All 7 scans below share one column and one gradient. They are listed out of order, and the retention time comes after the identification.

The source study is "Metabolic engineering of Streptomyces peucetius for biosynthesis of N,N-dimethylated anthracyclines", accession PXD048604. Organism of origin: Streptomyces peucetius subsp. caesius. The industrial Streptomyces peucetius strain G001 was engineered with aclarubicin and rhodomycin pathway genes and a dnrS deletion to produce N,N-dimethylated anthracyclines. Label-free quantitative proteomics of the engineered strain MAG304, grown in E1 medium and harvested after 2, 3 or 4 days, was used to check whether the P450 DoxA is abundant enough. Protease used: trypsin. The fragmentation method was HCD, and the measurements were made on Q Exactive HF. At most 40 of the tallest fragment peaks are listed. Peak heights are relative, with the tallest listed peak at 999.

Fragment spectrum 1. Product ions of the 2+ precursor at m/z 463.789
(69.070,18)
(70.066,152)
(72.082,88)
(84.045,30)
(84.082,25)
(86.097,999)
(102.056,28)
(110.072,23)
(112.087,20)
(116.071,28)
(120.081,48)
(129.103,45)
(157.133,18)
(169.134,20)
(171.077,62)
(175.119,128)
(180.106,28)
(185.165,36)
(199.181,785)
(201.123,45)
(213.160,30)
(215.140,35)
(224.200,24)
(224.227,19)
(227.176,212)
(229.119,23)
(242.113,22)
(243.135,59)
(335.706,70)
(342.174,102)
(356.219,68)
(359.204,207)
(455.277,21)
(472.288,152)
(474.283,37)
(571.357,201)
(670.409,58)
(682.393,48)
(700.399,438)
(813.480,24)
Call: LIEVLPSR
Estimated confidence: very strong
Peak labels:
(69.070,18) ?
(70.066,152) imm(P)
(72.082,88) imm(V)
(84.045,30) imm(E-H2O)
(84.082,25) ?
(86.097,999) imm(L/I)
(102.056,28) imm(E)
(110.072,23) ?
(112.087,20) imm(R-NH3)
(116.071,28) ?
(120.081,48) ?
(129.103,45) ?
(157.133,18) ?
(169.134,20) ?
(171.077,62) ?
(175.119,128) y1
(180.106,28) ?
(185.165,36) int(VL-CO)
(199.181,785) a2
(201.123,45) int(EV-CO)
(213.160,30) int(VL)
(215.140,35) int(IE-CO)
(224.200,24) ?
(224.227,19) ?
(227.176,212) b2
(229.119,23) int(EV)
(242.113,22) ?
(243.135,59) int(IE)
(335.706,70) ?
(342.174,102) y3-NH3
(356.219,68) b3
(359.204,207) y3
(455.277,21) ?
(472.288,152) y4
(474.283,37) ?
(571.357,201) y5
(670.409,58) ?
(682.393,48) y6-H2O
(700.399,438) y6
(813.480,24) y7
RT (min): 40.4

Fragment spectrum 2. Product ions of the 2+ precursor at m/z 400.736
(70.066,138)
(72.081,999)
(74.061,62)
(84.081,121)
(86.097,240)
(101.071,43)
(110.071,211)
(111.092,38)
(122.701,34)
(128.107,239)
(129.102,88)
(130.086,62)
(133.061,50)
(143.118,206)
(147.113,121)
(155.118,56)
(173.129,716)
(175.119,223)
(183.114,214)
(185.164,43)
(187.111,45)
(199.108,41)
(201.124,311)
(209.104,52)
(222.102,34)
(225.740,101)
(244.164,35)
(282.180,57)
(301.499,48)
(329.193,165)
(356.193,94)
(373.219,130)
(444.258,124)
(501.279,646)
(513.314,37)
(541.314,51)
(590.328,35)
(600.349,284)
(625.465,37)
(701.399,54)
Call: VTVGAPTR
Estimated confidence: very strong
Peak labels:
(70.066,138) imm(P)
(72.081,999) imm(V)
(74.061,62) imm(T)
(84.081,121) ?
(86.097,240) ?
(101.071,43) ?
(110.071,211) ?
(111.092,38) ?
(122.701,34) ?
(128.107,239) ?
(129.102,88) ?
(130.086,62) ?
(133.061,50) ?
(143.118,206) ?
(147.113,121) ?
(155.118,56) ?
(173.129,716) a2
(175.119,223) y1
(183.114,214) b2-H2O
(185.164,43) ?
(187.111,45) ?
(199.108,41) int(PT)
(201.124,311) b2
(209.104,52) ?
(222.102,34) ?
(225.740,101) ?
(244.164,35) ?
(282.180,57) b3-H2O
(301.499,48) ?
(329.193,165) ?
(356.193,94) y3-NH3
(373.219,130) y3
(444.258,124) y4
(501.279,646) y5
(513.314,37) ?
(541.314,51) ?
(590.328,35) ?
(600.349,284) y6
(625.465,37) ?
(701.399,54) y7
RT (min): 21.3

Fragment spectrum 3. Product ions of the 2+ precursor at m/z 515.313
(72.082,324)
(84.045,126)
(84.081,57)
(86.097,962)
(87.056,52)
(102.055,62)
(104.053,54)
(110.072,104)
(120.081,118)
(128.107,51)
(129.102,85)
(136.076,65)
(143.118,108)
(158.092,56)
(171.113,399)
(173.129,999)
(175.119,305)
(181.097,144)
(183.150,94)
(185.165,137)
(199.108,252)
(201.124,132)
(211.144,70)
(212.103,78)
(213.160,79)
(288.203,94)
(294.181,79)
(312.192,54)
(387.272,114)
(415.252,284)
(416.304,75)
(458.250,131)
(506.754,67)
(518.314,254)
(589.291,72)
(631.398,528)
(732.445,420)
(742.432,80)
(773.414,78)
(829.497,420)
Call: SIPTLMIVR
Estimated confidence: very strong
Peak labels:
(72.082,324) imm(V)
(84.045,126) ?
(84.081,57) ?
(86.097,962) imm(L/I)
(87.056,52) ?
(102.055,62) ?
(104.053,54) imm(M)
(110.072,104) ?
(120.081,118) ?
(128.107,51) ?
(129.102,85) ?
(136.076,65) ?
(143.118,108) ?
(158.092,56) y1-NH3
(171.113,399) int(PT-CO)
(173.129,999) a2
(175.119,305) y1
(181.097,144) int(PT-H2O)
(183.150,94) int(IP-CO)
(185.165,137) int(IV-CO)
(199.108,252) int(PT)
(201.124,132) b2
(211.144,70) int(IP)
(212.103,78) ?
(213.160,79) int(IV)
(288.203,94) ?
(294.181,79) int(IPT-H2O)
(312.192,54) int(IPT)
(387.272,114) y3
(415.252,284) y7++
(416.304,75) ?
(458.250,131) ?
(506.754,67) ?
(518.314,254) y4
(589.291,72) ?
(631.398,528) y5
(732.445,420) y6
(742.432,80) ?
(773.414,78) ?
(829.497,420) y7
RT (min): 52.3

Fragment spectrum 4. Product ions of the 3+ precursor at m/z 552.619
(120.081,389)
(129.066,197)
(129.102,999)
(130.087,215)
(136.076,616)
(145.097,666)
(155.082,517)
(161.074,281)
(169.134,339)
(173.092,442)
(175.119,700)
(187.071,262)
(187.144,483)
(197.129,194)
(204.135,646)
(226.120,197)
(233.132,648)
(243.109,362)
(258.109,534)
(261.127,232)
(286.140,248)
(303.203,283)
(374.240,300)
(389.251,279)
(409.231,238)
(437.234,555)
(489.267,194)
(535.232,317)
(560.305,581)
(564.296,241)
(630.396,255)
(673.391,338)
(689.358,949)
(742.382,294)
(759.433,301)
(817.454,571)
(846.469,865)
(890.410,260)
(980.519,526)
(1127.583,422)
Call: ATAGEVFYKGQDITR
Estimated confidence: very strong
Peak labels:
(120.081,389) imm(F)
(129.066,197) int(AG)
(129.102,999) ?
(130.087,215) ?
(136.076,616) imm(Y)
(145.097,666) a2
(155.082,517) b2-H2O
(161.074,281) ?
(169.134,339) ?
(173.092,442) b2
(175.119,700) y1
(187.071,262) int(GE)
(187.144,483) ?
(197.129,194) ?
(204.135,646) ?
(226.120,197) b3-H2O
(233.132,648) ?
(243.109,362) ?
(258.109,534) int(AGE)
(261.127,232) ?
(286.140,248) int(GEV)
(303.203,283) ?
(374.240,300) ?
(389.251,279) y3
(409.231,238) y7++
(437.234,555) ?
(489.267,194) ?
(535.232,317) ?
(560.305,581) ?
(564.296,241) y9++
(630.396,255) ?
(673.391,338) ?
(689.358,949) y6
(742.382,294) y13++
(759.433,301) ?
(817.454,571) y7
(846.469,865) ?
(890.410,260) ?
(980.519,526) y8
(1127.583,422) y9
RT (min): 33.5

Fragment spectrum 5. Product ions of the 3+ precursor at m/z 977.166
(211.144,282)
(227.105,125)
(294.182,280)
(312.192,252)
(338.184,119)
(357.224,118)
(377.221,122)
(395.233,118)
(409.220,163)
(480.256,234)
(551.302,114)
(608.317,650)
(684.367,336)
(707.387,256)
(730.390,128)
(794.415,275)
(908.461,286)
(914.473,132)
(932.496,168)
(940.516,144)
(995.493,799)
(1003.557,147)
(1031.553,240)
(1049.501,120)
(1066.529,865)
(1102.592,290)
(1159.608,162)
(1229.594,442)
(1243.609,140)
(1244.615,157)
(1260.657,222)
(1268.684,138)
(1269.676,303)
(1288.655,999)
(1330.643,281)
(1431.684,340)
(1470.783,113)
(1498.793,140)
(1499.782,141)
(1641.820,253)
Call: TVRFPETTVAGEPITTYASNSVGAAAYR
Estimated confidence: very strong
Peak labels:
(211.144,282) int(PI)
(227.105,125) int(PE)
(294.182,280) int(PIT-H2O)
(312.192,252) int(PIT)
(338.184,119) y2
(357.224,118) b3
(377.221,122) ?
(395.233,118) ?
(409.220,163) y3
(480.256,234) y4
(551.302,114) ?
(608.317,650) y6
(684.367,336) ?
(707.387,256) y7
(730.390,128) b6
(794.415,275) y8
(908.461,286) y9
(914.473,132) b8-H2O
(932.496,168) ?
(940.516,144) ?
(995.493,799) y10
(1003.557,147) a9
(1031.553,240) b9
(1049.501,120) y11-NH3
(1066.529,865) y11
(1102.592,290) b10
(1159.608,162) b11
(1229.594,442) y12
(1243.609,140) ?
(1244.615,157) ?
(1260.657,222) a12
(1268.684,138) ?
(1269.676,303) ?
(1288.655,999) b12
(1330.643,281) y13
(1431.684,340) y14
(1470.783,113) ?
(1498.793,140) b14
(1499.782,141) ?
(1641.820,253) y16
RT (min): 50.7

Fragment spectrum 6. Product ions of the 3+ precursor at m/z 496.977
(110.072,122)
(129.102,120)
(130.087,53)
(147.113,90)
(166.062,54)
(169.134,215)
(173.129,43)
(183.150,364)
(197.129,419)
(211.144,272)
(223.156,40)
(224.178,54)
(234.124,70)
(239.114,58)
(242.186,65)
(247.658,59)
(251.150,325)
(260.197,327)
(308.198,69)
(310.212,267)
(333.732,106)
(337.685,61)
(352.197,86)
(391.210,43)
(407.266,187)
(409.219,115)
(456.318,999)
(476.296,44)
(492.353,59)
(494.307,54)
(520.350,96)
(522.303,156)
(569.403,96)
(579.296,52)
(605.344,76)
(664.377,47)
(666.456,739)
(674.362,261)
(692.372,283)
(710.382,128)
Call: LHTGITSIPLPVLK
Estimated confidence: very strong
Peak labels:
(110.072,122) imm(H)
(129.102,120) y1-H2O
(130.087,53) y1-NH3
(147.113,90) y1
(166.062,54) ?
(169.134,215) int(PV-CO)
(173.129,43) ?
(183.150,364) int(IP-CO)
(197.129,419) int(PV)
(211.144,272) int(IP)
(223.156,40) a2
(224.178,54) ?
(234.124,70) ?
(239.114,58) int(HT)
(242.186,65) y2-H2O
(247.658,59) ?
(251.150,325) b2
(260.197,327) y2
(308.198,69) int(PLP)
(310.212,267) int(LPV)
(333.732,106) y6++
(337.685,61) ?
(352.197,86) b3
(391.210,43) b4-H2O
(407.266,187) int(PLPV)
(409.219,115) b4
(456.318,999) y4
(476.296,44) ?
(492.353,59) ?
(494.307,54) a5
(520.350,96) int(PLPVL)
(522.303,156) b5
(569.403,96) y5
(579.296,52) ?
(605.344,76) b6-H2O
(664.377,47) ?
(666.456,739) y6
(674.362,261) ?
(692.372,283) b7-H2O
(710.382,128) b7
RT (min): 55.6

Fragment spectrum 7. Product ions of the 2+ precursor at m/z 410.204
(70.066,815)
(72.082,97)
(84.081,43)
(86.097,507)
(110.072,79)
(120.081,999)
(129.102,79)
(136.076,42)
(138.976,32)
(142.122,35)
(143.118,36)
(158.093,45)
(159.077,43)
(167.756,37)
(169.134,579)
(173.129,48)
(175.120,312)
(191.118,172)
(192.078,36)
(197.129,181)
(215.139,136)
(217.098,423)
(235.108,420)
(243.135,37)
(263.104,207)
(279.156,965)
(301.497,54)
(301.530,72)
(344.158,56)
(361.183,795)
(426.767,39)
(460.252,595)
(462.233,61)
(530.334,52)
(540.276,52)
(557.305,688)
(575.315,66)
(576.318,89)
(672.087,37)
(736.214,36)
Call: FDPVGER
Estimated confidence: strong
Peak labels:
(70.066,815) imm(P)
(72.082,97) imm(V)
(84.081,43) ?
(86.097,507) ?
(110.072,79) ?
(120.081,999) imm(F)
(129.102,79) ?
(136.076,42) ?
(138.976,32) ?
(142.122,35) ?
(143.118,36) ?
(158.093,45) y1-NH3
(159.077,43) ?
(167.756,37) ?
(169.134,579) int(PV-CO)
(173.129,48) ?
(175.120,312) y1
(191.118,172) ?
(192.078,36) ?
(197.129,181) int(PV)
(215.139,136) ?
(217.098,423) ?
(235.108,420) a2
(243.135,37) ?
(263.104,207) b2
(279.156,965) y5++
(301.497,54) ?
(301.530,72) ?
(344.158,56) y3-NH3
(361.183,795) y3
(426.767,39) ?
(460.252,595) y4
(462.233,61) ?
(530.334,52) ?
(540.276,52) y5-NH3
(557.305,688) y5
(575.315,66) ?
(576.318,89) ?
(672.087,37) ?
(736.214,36) ?
RT (min): 26.4